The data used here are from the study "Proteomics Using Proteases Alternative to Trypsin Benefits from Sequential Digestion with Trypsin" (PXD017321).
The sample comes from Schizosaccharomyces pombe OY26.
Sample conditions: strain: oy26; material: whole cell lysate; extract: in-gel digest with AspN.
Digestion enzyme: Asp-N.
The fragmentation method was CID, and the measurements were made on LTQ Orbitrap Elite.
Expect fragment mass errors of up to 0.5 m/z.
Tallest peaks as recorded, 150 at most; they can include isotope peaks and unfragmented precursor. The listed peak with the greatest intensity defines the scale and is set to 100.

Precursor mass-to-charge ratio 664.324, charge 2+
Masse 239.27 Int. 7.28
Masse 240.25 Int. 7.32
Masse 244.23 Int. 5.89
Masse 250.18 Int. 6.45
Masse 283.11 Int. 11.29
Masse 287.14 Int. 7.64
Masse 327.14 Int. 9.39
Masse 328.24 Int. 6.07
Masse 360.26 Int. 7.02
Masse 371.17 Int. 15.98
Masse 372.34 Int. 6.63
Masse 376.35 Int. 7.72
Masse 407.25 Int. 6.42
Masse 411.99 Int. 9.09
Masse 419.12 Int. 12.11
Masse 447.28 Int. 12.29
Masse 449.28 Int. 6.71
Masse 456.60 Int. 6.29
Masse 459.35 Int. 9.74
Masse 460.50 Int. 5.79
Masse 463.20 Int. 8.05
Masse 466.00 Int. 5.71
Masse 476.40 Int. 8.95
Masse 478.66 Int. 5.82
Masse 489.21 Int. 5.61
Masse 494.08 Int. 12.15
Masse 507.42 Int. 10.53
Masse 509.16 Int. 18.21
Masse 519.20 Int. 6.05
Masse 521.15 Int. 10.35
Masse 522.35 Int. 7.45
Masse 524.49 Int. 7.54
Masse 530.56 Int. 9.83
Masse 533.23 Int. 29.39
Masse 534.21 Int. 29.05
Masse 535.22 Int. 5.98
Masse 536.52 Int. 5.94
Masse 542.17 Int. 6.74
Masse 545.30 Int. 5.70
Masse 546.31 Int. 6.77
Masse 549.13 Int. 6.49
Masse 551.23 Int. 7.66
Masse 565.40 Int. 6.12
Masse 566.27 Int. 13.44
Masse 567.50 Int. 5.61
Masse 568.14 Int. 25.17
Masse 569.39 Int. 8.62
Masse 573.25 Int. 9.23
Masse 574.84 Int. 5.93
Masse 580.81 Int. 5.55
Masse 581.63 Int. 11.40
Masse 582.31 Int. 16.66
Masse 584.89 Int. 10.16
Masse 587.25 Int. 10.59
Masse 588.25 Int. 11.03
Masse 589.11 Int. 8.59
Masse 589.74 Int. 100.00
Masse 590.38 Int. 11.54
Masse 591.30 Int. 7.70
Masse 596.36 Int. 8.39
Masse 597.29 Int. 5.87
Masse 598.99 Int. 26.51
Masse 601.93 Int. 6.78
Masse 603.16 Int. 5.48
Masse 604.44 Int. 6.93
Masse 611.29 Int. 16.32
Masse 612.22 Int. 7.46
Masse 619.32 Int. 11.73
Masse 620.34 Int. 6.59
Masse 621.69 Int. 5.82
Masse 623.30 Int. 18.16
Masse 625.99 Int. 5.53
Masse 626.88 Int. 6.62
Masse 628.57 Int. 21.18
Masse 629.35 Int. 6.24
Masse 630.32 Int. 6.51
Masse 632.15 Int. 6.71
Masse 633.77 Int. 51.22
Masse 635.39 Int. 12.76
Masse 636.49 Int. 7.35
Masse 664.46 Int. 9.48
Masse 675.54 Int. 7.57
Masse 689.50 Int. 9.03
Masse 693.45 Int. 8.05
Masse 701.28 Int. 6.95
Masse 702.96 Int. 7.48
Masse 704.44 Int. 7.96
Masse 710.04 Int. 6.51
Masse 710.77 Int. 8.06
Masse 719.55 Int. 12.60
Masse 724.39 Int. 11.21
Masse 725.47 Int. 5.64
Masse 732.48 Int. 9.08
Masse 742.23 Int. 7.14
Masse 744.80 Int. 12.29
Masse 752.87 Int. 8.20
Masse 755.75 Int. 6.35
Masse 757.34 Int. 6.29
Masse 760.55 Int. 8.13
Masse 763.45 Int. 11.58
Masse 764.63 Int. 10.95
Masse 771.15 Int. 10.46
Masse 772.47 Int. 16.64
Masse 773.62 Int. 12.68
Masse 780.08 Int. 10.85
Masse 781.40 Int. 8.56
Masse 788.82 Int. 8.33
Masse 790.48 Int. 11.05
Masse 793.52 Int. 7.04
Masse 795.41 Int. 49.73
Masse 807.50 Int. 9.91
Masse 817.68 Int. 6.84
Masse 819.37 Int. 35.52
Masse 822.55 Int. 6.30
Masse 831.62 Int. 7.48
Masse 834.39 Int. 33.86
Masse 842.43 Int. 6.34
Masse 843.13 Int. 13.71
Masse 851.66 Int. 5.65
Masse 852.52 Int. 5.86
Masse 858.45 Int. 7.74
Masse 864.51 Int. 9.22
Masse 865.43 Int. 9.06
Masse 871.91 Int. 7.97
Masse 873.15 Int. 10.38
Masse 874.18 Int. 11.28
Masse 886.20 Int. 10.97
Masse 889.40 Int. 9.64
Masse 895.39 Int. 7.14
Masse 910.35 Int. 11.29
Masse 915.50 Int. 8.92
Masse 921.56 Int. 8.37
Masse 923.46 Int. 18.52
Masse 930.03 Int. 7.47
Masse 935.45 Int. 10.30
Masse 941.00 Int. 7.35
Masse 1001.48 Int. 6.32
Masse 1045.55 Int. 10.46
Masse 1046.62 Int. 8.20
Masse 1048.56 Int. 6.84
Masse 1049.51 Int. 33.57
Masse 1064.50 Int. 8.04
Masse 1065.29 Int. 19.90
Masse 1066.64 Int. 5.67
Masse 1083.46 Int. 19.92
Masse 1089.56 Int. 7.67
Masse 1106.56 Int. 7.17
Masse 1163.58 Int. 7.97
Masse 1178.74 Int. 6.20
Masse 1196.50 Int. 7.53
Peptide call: DQYSPLDYTIL
ID confidence: 90%
Other candidates: n/a
Modifications: none; Calculated mass: 1326.6343 Da; Intensity explained: 10%; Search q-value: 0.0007; Measured neutral mass: 1326.633 Da; Order taken from the database: D1-Y3, P5-L6, Y8-T9
Peak identities: 407.25 = b3, 494.08 = b4, 509.16 = y4, 573.25 = b5-H2O, 704.44 = b6, 819.37 = b7, 834.39 = y7, 921.56 = y8, 1083.46 = b9, 1196.50 = b10